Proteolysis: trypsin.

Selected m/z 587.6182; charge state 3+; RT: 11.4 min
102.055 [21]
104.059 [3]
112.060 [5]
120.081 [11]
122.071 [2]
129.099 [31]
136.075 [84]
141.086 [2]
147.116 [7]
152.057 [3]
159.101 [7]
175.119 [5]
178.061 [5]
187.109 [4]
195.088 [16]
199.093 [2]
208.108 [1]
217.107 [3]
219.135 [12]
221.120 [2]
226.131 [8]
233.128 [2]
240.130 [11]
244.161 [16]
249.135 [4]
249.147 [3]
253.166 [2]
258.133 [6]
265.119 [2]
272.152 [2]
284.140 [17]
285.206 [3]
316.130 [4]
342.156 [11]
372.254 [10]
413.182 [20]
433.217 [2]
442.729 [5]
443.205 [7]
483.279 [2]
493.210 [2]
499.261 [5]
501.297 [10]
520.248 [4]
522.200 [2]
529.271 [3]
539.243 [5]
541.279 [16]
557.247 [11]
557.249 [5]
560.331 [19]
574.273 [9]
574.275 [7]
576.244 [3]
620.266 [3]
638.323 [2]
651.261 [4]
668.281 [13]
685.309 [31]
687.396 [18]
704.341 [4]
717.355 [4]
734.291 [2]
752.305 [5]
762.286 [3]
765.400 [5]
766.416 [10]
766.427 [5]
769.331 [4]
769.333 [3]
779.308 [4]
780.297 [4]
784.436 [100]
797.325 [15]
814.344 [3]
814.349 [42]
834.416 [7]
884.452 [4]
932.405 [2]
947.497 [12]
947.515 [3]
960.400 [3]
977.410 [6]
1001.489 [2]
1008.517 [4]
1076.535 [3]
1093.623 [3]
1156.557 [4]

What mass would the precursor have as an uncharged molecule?
Mass (neutral) 1759.833 Da, computed as (m/z − 1.00728) × 3.

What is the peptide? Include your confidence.
GHFTNQEYPWEKPK - 99%

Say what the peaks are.
102.055  imm E
120.081  imm F
136.075  imm Y
195.088  b2
284.140  PW internal
316.130  WE internal
342.156  b3
372.254  y3
413.182  PWE internal
443.205  b4
501.297  y4
539.243  b5-H2O
541.279  PWEK internal
557.247  b5
576.244  EYPW internal
668.281  b6-NH3
685.309  b6
766.427  y6-H2O
784.436  y6
797.325  b7-NH3
814.349  b7
947.497  y7
960.400  b8-NH3
977.410  b8
1076.535  y8

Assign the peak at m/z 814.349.
m/z 814.349: b7, the first 7 residues (GHFTNQE), charge 1+.

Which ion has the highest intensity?
The peak at m/z 784.436 is the ion y6, which here means the last 6 residues (PWEKPK), charge 1+.